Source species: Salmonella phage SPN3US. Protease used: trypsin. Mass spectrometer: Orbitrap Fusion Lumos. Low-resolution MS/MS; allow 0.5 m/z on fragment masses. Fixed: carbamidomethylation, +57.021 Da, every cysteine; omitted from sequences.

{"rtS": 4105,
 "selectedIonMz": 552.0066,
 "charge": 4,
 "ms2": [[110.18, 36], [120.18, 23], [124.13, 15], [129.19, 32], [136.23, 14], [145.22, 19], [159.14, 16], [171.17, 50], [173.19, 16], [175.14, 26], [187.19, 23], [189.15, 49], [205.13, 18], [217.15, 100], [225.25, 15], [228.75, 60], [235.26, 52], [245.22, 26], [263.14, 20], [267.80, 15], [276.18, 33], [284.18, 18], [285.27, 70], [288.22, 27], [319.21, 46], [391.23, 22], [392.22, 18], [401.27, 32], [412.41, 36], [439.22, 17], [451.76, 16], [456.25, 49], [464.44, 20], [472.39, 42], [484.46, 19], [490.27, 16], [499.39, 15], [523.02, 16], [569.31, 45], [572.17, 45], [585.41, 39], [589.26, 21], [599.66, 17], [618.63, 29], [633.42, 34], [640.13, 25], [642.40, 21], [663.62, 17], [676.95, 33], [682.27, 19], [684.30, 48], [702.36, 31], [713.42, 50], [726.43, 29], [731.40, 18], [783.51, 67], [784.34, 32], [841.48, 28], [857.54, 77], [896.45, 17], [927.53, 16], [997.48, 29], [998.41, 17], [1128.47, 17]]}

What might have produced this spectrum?
TDAGM[+15.9949]FDVSHMTIVDLHGSR - near certain

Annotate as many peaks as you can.
110.18: imm. H
120.18: imm. F
175.14: y1
189.15: a2
217.15: b2
228.75: y4^2+
245.22: y2-NH3
285.27: y5^2+
288.22: b3
319.21: y3
439.22: y4-NH3
451.76: y12^3+
456.25: y4
499.39: y9^2+
523.02: y14^3+
569.31: y5
572.17: y15^3+
633.42: y11^2+
640.13: y17^3+
676.95: y12^2+
684.30: y6
702.36: y19^3+
726.43: y13^2+
783.51: y7
784.34: y7 isotope
857.54: y15^2+
896.45: y8
997.48: y9
998.41: y9 isotope
1128.47: y10